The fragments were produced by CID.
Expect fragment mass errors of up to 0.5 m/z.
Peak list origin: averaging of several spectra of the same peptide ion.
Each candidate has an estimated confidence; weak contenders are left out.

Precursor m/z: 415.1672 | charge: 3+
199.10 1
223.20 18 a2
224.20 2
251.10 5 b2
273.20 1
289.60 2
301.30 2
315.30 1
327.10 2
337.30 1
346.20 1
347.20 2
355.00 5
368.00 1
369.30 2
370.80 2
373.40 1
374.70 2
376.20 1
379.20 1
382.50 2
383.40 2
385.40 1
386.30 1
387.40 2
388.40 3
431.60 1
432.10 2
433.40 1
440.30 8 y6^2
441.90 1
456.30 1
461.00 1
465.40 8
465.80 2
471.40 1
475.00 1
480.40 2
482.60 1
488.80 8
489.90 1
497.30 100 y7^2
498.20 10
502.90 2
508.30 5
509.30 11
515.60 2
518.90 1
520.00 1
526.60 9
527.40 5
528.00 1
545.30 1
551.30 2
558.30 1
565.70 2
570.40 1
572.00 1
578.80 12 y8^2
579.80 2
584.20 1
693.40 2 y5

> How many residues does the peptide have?
9 residues long.

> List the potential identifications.
SYNWDM[Oxidation]M[Oxidation]HK (0.99)

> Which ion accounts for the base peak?
The ion y7^2 gives the peak at m/z 497.30; it corresponds to the last 7 residues (NWDMMHK), charge 2+.

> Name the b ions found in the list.
b2.